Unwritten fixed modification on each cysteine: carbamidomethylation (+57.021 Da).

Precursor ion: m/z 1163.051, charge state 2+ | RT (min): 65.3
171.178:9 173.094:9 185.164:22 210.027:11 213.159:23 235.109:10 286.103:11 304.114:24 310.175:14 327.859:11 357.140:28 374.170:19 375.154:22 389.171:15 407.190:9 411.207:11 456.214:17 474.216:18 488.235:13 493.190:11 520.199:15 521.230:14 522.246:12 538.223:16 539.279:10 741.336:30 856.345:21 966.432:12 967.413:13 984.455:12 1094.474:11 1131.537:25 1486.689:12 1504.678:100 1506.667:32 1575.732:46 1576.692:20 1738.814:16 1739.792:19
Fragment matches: y12 = 1504.678, y13 = 1575.732, y6 = 741.336, y9 = 1131.537, int. SDT = 304.114, b2 = 213.159, a2 = 185.164, int. PFE = 374.170, y14 = 1738.814, y2 = 310.175, y8-NH3 = 967.413, y4-NH3 = 522.246, y8-H2O = 966.432, y12-H2O = 1486.689, y8 = 984.455, int. SDT-H2O = 286.103, y4 = 539.279, int. AY = 235.109, int. TAYA = 407.190
Candidates:
* IVSDTAYAPFEFKDSDQTYK 0.90
Modifications: none
From protein: Amino acid ABC transporter, amino acid-binding protein/permease protein (SP_1241, A0A0H2UQ91)
Protein's organism: Streptococcus pneumoniae

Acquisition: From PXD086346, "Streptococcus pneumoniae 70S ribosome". The specimen is from Streptococcus pneumoniae TIGR4. Conditions of this sample: strain: TIGR4; material: purified 70S ribosome; genotype: wild type; extract: in-gel trypsin digest, three gel slices. The proteins had been digested by trypsin. Mass spectrometer used: Q Exactive HF.